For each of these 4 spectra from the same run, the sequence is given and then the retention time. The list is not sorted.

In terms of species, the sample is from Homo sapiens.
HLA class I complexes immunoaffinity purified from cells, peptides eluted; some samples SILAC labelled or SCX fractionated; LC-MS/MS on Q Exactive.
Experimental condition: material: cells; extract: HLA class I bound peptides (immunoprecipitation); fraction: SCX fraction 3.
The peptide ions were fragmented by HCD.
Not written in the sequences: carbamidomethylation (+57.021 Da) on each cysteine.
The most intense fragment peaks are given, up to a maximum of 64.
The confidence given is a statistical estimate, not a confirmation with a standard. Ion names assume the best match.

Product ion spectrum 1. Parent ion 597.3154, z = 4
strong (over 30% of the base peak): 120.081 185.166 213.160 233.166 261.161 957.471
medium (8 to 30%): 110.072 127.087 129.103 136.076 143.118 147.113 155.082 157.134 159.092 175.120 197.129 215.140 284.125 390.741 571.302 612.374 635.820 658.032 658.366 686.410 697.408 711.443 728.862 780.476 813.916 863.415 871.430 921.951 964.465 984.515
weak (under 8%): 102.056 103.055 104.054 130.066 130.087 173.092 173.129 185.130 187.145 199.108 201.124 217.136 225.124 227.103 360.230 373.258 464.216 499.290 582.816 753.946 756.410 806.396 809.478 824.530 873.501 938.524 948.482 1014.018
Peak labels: 175.120: y1+, 373.258: y3+, 571.302: y9++, 635.820: y10++, 728.862: y11++, 813.916: y13++, 871.430: y14++, 921.951: y15++, 957.471: y16++, 1014.018: y17++, 261.161: b2+, 360.230: b3+, 233.166: a2+, 155.082: int AT-H2O, 157.134: int LA-CO, 173.092: int AT, 185.130: int LA, 185.166: int LV-CO, 213.160: int LV, 102.056: imm. E, 104.054: imm. M, 110.072: imm. H, 120.081: imm. F, 159.092: imm. W
Ranking:
#1 FLVLATDGLWETMHRQDVVR (confidence 99%)
Recorded at 205.9 min

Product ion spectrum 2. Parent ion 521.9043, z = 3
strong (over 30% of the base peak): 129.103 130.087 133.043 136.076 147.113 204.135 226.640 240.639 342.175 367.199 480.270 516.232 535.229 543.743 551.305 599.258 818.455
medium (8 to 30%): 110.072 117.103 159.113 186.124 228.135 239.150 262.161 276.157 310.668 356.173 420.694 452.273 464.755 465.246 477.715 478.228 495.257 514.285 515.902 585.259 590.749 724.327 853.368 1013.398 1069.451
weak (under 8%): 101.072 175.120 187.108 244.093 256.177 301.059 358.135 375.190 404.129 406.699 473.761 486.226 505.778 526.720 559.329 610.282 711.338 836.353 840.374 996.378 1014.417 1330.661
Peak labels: 147.113: y1+, 204.135: y2+, 367.199: y3+, 495.257: y4+, 610.282: y5+, 724.327: y6+, 853.368: y7+, 1013.398: y8+, 256.177: b2+, 480.270: b4+, 240.639: b4++, 551.305: b5+, 276.157: b5++, 711.338: b6+, 356.173: b6++, 840.374: b7+, 420.694: b7++, 477.715: b8++, 1069.451: b9+, 535.229: b9++, 599.258: b10++, 129.103: y1-H2O+, 130.087: y1-NH3+, 186.124: y2-H2O+, 187.108: y2-NH3+, 478.228: y4-NH3+, 996.378: y8-NH3+, 239.150: b2-NH3+, 526.720: b9-NH3++, 590.749: b10-NH3++, 452.273: a4+, 515.902: parent-H2O+++, 516.232: parent-NH3+++, 244.093: int EN, 358.135: int NDQ, 101.072: imm. Q, 110.072: imm. H, 133.043: imm. C(cam), 136.076: imm. Y
Ranking:
#1 VRSHACENDQYGK (confidence 99%)
Recorded at 17.5 min

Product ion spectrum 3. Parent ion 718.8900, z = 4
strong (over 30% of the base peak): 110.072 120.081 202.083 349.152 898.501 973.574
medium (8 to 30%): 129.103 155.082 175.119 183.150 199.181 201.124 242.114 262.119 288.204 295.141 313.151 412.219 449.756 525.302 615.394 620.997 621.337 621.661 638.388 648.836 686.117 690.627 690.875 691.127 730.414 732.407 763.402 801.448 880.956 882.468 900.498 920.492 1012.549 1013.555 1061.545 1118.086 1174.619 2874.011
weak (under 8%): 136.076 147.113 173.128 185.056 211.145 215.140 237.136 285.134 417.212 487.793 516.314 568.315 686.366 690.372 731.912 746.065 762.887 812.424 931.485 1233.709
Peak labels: 175.119: y1+, 288.204: y2+, 516.314: y4+, 615.394: y5+, 730.414: y6+, 801.448: y7+, 898.501: y8+, 449.756: y8++, 1012.549: y9+, 648.836: y11++, 762.887: y13++, 812.424: y14++, 880.956: y15++, 1061.545: y18++, 1118.086: y19++, 1174.619: y20++, 920.492: y25+++, 211.145: b2+, 525.302: b6+, 638.388: b7+, 1013.555: b10+, 620.997: b17+++, 183.150: a2+, 155.082: int PG, 237.136: int VH, 242.114: int PGS, 285.134: int FH, 313.151: int PGSA, 412.219: int PGSAV, 110.072: imm. H, 120.081: imm. F, 621.337: b17+++ M+1
Ranking:
#1 IPGSAVLIFN(+0.98)VHVIDFHNPADVVEIR (confidence 99%)
Recorded at 235.2 min

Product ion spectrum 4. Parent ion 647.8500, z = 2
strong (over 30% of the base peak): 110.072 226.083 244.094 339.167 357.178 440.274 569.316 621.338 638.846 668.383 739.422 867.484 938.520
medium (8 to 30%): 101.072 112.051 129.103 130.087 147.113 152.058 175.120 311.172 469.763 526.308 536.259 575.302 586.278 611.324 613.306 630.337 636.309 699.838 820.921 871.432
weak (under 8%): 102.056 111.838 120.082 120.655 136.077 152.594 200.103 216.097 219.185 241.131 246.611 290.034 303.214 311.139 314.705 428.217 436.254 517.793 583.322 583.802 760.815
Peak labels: 147.113: y1+, 303.214: y2+, 440.274: y3+, 569.316: y4+, 668.383: y5+, 739.422: y6+, 867.484: y7+, 938.520: y8+, 469.763: y8++, 526.308: y9++, 583.322: y10++, 244.094: b2+, 357.178: b3+, 428.217: b4+, 129.103: y1-H2O+, 130.087: y1-NH3+, 517.793: y9-NH3++, 226.083: b2-H2O+, 339.167: b3-H2O+, 102.056: a1+, 216.097: a2+, 638.846: parent-H2O++, 200.103: int AQ, 101.072: imm. Q, 110.072: imm. H
Ranking:
#1 ENLAQAVEHRK (confidence 99%)
Recorded at 56.8 min